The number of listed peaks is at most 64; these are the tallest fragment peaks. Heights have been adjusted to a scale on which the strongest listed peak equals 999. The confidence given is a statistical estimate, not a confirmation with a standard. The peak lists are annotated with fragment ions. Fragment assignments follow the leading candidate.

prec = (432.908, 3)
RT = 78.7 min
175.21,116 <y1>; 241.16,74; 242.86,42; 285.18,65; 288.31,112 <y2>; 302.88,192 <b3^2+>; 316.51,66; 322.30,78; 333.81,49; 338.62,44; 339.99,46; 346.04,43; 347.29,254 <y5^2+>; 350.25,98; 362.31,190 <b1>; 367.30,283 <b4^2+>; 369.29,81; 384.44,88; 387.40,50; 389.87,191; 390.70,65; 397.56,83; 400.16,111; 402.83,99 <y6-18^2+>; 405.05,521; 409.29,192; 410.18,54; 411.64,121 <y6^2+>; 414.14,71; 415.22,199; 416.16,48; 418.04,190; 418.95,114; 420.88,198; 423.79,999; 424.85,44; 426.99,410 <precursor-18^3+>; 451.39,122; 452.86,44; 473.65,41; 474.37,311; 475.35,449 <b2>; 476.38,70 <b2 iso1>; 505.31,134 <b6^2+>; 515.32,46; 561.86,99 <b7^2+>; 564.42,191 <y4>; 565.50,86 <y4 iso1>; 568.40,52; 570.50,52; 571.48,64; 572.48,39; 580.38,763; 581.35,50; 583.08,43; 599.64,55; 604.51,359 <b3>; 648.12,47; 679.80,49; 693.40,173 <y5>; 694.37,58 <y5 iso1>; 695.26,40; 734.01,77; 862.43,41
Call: (+304.21)-GLEEEFLR
Assignment confidence: high
Alternatives: none
PTMs: a TMTpro tag on the N-terminus; Theoretical neutral mass: 1295.7046 Da; Bond coverage: 6 of 7; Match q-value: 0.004; Protein match: Tryptophan 2,3-dioxygenase (Tdo2, P48776); Protein positions: 233-240; Neutral mass: 1295.702 Da; Order not shown by the fragments: E5-F6

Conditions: Organism: Mus musculus. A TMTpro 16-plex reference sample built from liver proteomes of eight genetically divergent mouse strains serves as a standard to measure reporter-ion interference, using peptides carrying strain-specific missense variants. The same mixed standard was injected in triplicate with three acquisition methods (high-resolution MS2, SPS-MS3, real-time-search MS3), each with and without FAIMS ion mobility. Recorded for this sample: material: liver; mixed channels: liver from 8 mouse strains (129S1/SvImJ, A/J, C57BL/6J, CAST/EiJ, NOD/ShiLtJ, NZO/HlLtJ, PWK/PhJ, WSB/EiJ). Digestion was done with trypsin. Instrument used: Orbitrap Eclipse. Fragmentation used: CID. MS2 resolution: low (0.5 m/z tolerance).